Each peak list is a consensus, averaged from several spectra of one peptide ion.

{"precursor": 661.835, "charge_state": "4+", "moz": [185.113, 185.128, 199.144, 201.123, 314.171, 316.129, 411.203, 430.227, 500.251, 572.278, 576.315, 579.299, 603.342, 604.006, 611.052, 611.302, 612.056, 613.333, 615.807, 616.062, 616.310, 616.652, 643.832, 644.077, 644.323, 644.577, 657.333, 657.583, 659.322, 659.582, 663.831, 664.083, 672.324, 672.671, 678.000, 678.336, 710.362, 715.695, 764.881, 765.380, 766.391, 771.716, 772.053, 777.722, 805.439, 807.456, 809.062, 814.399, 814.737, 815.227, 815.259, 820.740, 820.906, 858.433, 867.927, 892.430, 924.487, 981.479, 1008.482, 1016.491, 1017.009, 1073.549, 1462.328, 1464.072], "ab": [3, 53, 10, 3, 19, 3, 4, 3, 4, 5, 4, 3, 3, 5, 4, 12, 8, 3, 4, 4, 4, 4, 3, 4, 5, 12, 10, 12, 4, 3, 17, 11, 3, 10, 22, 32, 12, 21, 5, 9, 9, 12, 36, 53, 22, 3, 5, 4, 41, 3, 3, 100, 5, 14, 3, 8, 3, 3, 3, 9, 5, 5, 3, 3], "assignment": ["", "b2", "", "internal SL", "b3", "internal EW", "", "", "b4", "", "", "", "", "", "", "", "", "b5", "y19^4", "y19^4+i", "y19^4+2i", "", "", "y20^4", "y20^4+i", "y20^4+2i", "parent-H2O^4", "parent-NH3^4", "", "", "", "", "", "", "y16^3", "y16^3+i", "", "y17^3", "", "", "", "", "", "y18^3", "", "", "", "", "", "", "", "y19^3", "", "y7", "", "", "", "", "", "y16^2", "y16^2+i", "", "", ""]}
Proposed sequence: ALEWLADIW[+15.9949]WDDKKHYNPSLK
P(correct): 45%
Competing matches: ALEWLADIWW[+15.9949]DDKKHYNPSLK [45%]; none of these [10%]
The fragments leave the site open.

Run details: Fragmentation was carried out by HCD.